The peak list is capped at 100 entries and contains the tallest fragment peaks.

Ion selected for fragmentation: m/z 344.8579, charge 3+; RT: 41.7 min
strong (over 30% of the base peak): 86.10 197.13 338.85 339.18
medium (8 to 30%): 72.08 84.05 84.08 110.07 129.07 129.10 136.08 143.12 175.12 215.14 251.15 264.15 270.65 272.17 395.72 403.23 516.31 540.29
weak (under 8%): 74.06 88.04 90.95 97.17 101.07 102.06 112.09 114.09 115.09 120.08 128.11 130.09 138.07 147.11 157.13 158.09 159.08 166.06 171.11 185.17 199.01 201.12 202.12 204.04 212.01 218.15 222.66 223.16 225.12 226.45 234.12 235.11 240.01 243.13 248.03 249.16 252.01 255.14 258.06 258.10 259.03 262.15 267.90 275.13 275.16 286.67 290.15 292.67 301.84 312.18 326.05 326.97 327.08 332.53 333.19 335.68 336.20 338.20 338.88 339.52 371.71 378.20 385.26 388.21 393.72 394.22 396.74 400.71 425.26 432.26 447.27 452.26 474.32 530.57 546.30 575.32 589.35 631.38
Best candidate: EIEVLTNSK
Confidence: tentative
Matched peaks: [(72.08, "imm V"), (74.06, "y1²⁺"), (84.05, "imm E-H2O"), (84.08, "imm K-NH3"), (86.10, "imm L/I"), (102.06, "a1"), (129.10, "y1-H2O"), (130.09, "y1-NH3"), (147.11, "y1"), (215.14, "a2"), (225.12, "y4²⁺"), (243.13, "b2"), (264.15, "y7³⁺"), (301.84, "y8³⁺"), (338.85, "precursor-H2O³⁺"), (395.72, "y7²⁺"), (452.26, "y8²⁺")]

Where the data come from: The origin of the sample is Drosophila melanogaster. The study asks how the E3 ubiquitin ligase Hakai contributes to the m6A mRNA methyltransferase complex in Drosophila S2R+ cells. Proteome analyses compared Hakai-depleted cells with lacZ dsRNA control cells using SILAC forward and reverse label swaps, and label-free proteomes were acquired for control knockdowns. Experimental condition: strain: S2R+; material: cells; genotype: control knockdown (lacZ dsRNA). Digestion was done with trypsin. Setup: Q Exactive Plus, HCD.